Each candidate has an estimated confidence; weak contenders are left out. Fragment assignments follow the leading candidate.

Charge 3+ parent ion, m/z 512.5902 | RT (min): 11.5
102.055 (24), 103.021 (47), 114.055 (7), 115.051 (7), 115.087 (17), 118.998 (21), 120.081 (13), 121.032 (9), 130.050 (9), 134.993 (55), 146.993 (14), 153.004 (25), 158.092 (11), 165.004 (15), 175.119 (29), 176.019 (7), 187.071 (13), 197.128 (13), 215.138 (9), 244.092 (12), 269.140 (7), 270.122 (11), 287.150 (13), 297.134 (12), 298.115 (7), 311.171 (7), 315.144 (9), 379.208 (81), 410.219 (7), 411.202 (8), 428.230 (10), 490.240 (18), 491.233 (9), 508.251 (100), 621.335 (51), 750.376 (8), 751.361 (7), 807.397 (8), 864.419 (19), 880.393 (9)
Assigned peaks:
175.119	y1 +R
379.208	y3 +GF
508.251	y4 +E
621.335	y5 +I
311.171	y5²⁺
750.376	y6 +E
807.397	y7 +G
864.419	y8 +G
315.144	b2 +QW
428.230	b3 +L
158.092	y1-NH3
490.240	y4-H2O
297.134	b2-H2O
298.115	b2-NH3
410.219	b3-H2O
411.202	b3-NH3
287.150	a2
115.051	int. GG
187.071	int. GE
244.092	int. GGE
102.055	imm E
120.081	imm F
Top hit: QWLSR[Deamidated]GGEIEGFR (confidence 0.95)
Modifications: citrullination on R5
Elemental formula: C68H102N20O21
Monoisotopic mass: 1534.7528 Da
Explained intensity: 62%
Source protein: Transforming growth factor beta-1 proprotein (TGFB1, P01137)
Position in protein: 206-218
Organism: Homo sapiens
Order taken from the database: Q1-W2, S4-R5, G11-F12

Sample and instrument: The sample was obtained from Homo sapiens. Experimental condition: material: recombinant latency-associated peptide of TGF-beta1; treatment: PAD2 citrullination. The protein sample was treated with trypsin for digestion. Fragmentation: HCD.